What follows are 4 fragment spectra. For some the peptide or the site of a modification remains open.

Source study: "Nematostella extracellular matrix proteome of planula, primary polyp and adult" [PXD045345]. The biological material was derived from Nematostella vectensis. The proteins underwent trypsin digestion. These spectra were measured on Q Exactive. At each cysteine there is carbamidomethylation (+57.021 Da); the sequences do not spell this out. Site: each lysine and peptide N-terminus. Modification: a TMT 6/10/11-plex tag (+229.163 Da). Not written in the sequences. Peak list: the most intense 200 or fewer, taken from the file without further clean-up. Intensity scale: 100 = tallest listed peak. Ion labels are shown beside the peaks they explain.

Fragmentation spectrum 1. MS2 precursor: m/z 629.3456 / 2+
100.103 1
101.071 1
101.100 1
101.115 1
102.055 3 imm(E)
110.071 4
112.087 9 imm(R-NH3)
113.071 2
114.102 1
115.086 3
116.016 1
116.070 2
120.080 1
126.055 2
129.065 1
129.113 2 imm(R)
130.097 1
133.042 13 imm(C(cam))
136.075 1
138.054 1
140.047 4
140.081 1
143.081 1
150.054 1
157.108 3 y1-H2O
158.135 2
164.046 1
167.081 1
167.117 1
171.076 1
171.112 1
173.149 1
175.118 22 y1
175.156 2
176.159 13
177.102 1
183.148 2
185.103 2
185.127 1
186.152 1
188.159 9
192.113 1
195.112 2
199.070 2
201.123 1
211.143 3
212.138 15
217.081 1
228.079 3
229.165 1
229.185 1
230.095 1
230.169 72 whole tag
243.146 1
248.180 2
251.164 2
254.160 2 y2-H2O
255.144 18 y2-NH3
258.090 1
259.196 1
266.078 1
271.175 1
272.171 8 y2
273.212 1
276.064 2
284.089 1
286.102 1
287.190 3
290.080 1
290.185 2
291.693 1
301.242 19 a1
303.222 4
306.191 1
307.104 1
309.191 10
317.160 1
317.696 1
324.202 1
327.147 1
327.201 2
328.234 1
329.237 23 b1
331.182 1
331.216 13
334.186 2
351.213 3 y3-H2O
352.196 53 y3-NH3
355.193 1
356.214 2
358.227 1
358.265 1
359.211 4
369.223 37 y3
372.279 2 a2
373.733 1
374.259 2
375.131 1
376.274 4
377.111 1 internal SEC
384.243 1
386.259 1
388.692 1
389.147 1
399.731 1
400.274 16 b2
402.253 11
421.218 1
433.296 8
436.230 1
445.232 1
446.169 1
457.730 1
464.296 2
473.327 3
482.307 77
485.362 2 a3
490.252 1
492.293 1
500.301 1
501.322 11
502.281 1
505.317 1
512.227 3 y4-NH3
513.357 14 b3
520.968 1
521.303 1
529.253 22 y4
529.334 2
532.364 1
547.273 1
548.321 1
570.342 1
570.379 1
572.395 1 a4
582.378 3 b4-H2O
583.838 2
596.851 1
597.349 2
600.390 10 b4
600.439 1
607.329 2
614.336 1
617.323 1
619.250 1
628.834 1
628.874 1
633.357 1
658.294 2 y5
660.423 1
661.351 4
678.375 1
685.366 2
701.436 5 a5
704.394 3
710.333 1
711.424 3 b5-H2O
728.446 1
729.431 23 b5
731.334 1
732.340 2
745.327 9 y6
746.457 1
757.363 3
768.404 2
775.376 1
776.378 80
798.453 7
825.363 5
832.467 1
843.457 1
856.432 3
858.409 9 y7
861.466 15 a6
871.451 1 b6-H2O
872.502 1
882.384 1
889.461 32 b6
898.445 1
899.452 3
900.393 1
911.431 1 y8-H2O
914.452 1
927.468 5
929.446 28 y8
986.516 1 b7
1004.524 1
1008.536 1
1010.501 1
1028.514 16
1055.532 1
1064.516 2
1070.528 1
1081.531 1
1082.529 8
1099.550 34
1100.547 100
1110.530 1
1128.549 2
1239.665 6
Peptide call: VALSECPPR
Confidence: 99%
Competing matches: none found
Modifications: only the fixed ones | Molecular formula: C51[13C]4H93N14[15N]O16S | Error: +1.3 ppm | Backbone bonds with an ion: 8 of 8 | Order not fixed by the main ion series: none

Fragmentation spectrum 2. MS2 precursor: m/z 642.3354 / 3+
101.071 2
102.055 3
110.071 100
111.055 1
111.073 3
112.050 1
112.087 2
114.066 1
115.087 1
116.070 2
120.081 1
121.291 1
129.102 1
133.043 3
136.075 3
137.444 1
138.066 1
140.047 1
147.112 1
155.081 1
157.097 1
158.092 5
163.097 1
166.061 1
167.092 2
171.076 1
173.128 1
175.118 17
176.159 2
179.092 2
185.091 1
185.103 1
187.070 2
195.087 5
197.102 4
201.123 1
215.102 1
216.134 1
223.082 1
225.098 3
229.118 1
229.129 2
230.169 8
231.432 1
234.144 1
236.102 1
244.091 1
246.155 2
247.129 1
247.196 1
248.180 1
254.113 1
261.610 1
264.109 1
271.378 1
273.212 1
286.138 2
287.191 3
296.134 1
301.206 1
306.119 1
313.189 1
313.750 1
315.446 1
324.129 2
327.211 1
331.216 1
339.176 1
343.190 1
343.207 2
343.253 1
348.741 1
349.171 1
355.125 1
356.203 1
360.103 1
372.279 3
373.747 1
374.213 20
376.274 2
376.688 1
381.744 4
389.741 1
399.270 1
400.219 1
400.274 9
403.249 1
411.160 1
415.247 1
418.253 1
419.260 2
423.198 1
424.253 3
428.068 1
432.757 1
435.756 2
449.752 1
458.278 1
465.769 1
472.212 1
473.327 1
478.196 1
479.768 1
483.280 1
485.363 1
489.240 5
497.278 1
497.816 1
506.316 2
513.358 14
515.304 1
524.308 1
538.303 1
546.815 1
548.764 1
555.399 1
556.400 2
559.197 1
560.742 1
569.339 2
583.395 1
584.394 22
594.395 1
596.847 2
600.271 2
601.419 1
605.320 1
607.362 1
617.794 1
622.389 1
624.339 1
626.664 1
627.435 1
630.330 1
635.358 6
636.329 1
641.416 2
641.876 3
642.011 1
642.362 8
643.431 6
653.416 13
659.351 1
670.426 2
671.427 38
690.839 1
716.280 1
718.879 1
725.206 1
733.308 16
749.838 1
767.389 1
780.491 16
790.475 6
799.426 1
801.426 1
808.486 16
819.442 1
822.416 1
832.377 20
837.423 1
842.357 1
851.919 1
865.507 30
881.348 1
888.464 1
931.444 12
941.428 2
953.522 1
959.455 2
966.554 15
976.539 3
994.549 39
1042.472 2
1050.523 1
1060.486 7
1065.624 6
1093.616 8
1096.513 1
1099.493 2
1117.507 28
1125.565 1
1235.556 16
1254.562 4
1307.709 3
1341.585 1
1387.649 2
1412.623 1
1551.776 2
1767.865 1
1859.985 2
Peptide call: no reliable match

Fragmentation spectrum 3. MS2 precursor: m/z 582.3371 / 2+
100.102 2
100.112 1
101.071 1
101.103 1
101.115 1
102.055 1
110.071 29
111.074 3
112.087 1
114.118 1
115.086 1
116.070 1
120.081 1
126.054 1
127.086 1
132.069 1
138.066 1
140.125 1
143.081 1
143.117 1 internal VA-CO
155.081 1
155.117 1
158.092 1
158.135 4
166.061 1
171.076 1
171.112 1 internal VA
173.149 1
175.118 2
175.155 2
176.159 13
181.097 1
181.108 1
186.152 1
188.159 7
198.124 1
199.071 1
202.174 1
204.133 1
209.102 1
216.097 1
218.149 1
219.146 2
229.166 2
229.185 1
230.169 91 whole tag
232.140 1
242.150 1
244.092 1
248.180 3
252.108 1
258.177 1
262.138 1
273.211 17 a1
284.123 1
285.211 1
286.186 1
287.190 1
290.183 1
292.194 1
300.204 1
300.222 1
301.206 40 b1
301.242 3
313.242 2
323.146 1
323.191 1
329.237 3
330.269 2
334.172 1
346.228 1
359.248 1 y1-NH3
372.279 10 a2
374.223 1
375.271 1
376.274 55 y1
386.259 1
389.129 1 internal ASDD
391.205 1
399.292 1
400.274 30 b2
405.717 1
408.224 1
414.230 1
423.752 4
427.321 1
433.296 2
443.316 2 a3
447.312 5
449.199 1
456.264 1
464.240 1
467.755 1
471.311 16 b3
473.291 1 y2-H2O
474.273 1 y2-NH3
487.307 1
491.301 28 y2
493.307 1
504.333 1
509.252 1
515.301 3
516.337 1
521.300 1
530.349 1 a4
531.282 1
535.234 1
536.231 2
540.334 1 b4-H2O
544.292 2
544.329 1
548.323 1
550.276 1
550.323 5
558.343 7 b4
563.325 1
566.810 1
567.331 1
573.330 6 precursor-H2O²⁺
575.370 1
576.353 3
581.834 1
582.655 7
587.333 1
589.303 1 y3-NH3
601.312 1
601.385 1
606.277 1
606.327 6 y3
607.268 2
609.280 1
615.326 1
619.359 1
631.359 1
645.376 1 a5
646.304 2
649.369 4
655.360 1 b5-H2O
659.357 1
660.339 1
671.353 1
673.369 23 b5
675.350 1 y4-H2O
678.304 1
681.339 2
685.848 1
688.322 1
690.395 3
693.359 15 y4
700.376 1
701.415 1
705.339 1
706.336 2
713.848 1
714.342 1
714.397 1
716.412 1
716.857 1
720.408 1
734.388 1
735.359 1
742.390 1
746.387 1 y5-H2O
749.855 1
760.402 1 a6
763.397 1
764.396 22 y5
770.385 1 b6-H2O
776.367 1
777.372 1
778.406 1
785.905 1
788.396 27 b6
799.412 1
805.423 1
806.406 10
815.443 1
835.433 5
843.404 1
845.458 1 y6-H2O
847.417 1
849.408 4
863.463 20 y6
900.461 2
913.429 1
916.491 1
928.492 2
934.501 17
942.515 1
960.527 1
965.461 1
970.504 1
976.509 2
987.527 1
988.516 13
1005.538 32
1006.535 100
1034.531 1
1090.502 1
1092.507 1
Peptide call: AVASDDK
Confidence: 90%
Competing matches: none found
Modifications: only the fixed ones | Molecular formula: C44[13C]8H88N10[15N]2O17 | Error: -0.3 ppm | Backbone bonds with an ion: 6 of 6 | Order not fixed by the main ion series: none

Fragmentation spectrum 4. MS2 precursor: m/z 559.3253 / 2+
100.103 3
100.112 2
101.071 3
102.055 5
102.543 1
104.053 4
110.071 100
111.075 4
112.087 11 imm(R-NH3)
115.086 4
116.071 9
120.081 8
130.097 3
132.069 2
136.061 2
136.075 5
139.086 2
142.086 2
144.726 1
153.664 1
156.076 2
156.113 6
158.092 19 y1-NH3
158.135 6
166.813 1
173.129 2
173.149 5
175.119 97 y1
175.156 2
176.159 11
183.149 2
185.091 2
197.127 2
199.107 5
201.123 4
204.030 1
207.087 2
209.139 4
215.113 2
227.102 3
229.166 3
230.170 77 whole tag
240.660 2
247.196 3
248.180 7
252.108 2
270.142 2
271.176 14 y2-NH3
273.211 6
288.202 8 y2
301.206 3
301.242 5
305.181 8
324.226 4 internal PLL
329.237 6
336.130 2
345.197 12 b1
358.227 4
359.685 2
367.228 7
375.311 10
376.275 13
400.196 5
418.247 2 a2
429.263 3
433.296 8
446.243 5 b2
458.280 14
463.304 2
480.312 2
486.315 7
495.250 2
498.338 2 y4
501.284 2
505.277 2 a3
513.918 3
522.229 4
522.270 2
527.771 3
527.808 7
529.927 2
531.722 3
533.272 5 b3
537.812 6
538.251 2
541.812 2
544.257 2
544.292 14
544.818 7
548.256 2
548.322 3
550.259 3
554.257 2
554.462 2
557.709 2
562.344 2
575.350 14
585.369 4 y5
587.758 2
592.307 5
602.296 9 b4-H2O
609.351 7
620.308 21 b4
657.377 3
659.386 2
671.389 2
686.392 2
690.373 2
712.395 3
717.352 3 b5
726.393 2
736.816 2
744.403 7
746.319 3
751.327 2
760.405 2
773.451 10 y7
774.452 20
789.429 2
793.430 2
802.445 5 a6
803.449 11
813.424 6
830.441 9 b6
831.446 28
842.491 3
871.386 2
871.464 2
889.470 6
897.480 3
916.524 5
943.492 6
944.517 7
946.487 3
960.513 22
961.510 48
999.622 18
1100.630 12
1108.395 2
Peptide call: DTSSPLLR
Confidence: 85%
Competing matches: anything else [15%]
Modifications: only the fixed ones | Molecular formula: C45[13C]4H85N12[15N]O16 | Error: +1.7 ppm | Backbone bonds with an ion: 7 of 7 | Order not fixed by the main ion series: none